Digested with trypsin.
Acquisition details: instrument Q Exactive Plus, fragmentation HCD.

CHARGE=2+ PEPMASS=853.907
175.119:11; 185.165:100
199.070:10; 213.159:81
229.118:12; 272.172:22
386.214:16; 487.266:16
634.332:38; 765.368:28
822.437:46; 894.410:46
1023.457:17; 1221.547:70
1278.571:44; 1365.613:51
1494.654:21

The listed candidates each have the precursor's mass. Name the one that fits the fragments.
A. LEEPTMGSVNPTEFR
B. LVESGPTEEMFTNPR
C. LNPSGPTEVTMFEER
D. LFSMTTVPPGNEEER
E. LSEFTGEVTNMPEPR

B.

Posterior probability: 0.99
Assignments: y1 at 175.119 | a2 at 185.165 | b2 at 213.159 | internal VE at 229.118 | y2 at 272.172 | y3 at 386.214 | y4 at 487.266 | y5 at 634.332 | y6 at 765.368 | y7 at 894.410 | y8 at 1023.457 | y10 at 1221.547 | y11 at 1278.571 | y12 at 1365.613 | y13 at 1494.654